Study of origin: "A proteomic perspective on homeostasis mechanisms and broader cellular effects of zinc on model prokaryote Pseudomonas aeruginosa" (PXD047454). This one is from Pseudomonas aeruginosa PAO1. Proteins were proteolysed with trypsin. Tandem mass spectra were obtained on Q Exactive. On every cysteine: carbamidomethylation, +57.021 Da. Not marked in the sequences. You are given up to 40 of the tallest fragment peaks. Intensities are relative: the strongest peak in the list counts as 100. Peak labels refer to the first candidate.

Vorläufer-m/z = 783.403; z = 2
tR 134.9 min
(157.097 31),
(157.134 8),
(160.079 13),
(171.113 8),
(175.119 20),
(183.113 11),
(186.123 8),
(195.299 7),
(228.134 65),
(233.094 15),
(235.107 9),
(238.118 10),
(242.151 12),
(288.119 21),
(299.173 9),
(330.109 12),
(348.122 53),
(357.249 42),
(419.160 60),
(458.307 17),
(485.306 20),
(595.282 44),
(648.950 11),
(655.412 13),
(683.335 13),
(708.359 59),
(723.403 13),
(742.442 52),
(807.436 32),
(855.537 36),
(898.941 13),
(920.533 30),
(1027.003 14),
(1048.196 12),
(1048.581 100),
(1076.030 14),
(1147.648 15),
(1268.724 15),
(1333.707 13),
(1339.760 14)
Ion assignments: [(171.113, "int(AV)"), (233.094, "b2"), (242.151, "int(GAL)"), (288.119, "int(TDA)"), (330.109, "b3-H2O"), (348.122, "b3"), (419.160, "b4"), (595.282, "y5"), (708.359, "y6"), (807.436, "y7"), (1048.581, "y10"), (1147.648, "y11"), (1333.707, "y13")]
Top candidate: MTDAVGALVLGNNYK - 99%
Modifications: none
Elemental formula: C68H112N18O22S
Monoisotopic mass: 1564.7919 Da
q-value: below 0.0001
Source protein: NAD-specific glutamate dehydrogenase (gdhB, Q9HZE0)
Protein positions: 1204-1218
Taxon: Pseudomonas aeruginosa
Stretches of unproven order: M1-T2, G6-L8, G11-K15
Further peaks fit a co-eluting peptide: GVAAGDQLISGIGAPIK [z=2] - b2 157.097, b3 228.134, b4 299.173, y3 357.249, y5 485.306, y7 655.412, y8 742.442, y13 1268.724, y14 1339.760